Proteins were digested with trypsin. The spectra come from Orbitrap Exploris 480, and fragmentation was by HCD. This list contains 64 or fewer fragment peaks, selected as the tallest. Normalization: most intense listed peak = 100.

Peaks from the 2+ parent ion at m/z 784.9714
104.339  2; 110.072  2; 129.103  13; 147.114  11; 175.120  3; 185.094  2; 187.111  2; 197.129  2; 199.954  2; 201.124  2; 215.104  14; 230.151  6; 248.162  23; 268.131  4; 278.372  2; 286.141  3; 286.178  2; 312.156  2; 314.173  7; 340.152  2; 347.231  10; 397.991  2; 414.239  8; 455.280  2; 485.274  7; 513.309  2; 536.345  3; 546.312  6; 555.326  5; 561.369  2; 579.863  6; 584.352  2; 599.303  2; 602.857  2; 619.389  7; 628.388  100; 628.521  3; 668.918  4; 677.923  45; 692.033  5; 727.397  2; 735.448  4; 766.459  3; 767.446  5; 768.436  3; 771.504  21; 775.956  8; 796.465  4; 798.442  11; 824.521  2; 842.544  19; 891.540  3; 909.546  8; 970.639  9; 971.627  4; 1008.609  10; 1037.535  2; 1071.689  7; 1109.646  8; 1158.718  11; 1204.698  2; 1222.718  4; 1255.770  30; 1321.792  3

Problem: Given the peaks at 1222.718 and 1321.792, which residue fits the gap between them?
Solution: The gap equals 99.074 and corresponds to valine (V), which has a residue mass of 99.068.

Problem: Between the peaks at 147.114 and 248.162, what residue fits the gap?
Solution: For a gap of 101.048, the match is threonine (T), with residue mass 101.048.

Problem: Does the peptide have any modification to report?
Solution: No.

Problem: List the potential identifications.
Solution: VDVPSTKAPLTIVTK
Certainty: firm
Alternative assignments: none

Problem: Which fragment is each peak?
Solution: y1-H2O (129.103); y1 (147.114); int. PS (185.094); a2 (187.111); int. VP (197.129); int. VT (201.124); b2 (215.104); y2-H2O (230.151); y2 (248.162); int. PST-H2O (268.131); int. PST (286.141); a3 (286.178); int. DVP (312.156); b3 (314.173); y3 (347.231); int. PSTK (414.239); int. PSTKA (485.274); y10 2+ (536.345); b11-H2O 2+ (546.312); y5 (561.369); y11 2+ (579.863); b6 (599.303); b12-H2O 2+ (602.857); y12-H2O 2+ (619.389); y12 2+ (628.388); y13-H2O 2+ (668.918); y13 2+ (677.923); b7 (727.397); y7 (771.504); parent-H2O 2+ (775.956); b8 (798.442); y8-H2O (824.521); y8 (842.544); y9 (970.639); y10 (1071.689); y11 (1158.718); b12-H2O (1204.698); b12 (1222.718); y12 (1255.770); b13 (1321.792)

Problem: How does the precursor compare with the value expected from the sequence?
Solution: That is an error of +6.2 ppm, since the calculated m/z is 784.9665.